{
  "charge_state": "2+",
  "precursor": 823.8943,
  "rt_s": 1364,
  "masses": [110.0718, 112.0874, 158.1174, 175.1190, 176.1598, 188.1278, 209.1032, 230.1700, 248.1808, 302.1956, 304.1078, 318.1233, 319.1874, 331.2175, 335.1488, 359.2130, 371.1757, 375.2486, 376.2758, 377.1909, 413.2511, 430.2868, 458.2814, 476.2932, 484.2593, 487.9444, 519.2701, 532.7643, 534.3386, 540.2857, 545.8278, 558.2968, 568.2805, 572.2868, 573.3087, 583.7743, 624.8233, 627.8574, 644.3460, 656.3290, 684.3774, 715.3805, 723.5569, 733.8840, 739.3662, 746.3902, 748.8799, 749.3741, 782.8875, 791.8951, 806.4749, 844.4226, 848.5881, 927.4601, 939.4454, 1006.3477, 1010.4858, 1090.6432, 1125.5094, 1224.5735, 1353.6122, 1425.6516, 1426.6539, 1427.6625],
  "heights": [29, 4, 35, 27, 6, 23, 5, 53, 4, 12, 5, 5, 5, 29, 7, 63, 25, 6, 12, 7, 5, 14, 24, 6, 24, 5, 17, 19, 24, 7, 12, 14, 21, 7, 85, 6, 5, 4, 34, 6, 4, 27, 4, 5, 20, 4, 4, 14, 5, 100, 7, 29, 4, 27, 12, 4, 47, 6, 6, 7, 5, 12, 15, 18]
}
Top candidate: [TMT6plex]-EVDAAEM[Oxidation]HAIC[Carbamidomethyl]R [very strong]
Formula: C64[13C]4H112N19[15N]O23S2
Cleavages seen: 10 of 11
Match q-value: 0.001
Measured neutral mass: 1645.774 Da
Identified fragments:
110.07: imm H
112.09: imm R-NH3
175.12: y1
230.17: intact tag
318.12: y2-NH3
331.22: a1
335.15: y2
359.21: b1
430.29: a2
458.28: b2
519.27: y4
573.31: b3
644.35: b4
656.33: y5
715.38: b5
739.37: y6-CH4SO
791.90: p-CH4SO^2
844.42: b6
927.46: b7-CH4SO
939.45: y8-CH4SO
1010.49: y9-CH4SO
1125.51: y10-CH4SO
1224.57: y11-CH4SO

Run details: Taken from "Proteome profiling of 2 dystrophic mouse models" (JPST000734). organism=Mus musculus. Sample conditions: strain: C57BL/6 background; material: tibialis anterior muscle; health: mixed: healthy and Duchenne muscular dystrophy models; multiplexed genotypes: wild type, mdx, mdx52 (3 mice each); fraction: IEF fraction 55. The protease here was trypsin. Instrument and fragmentation method: Q Exactive, HCD.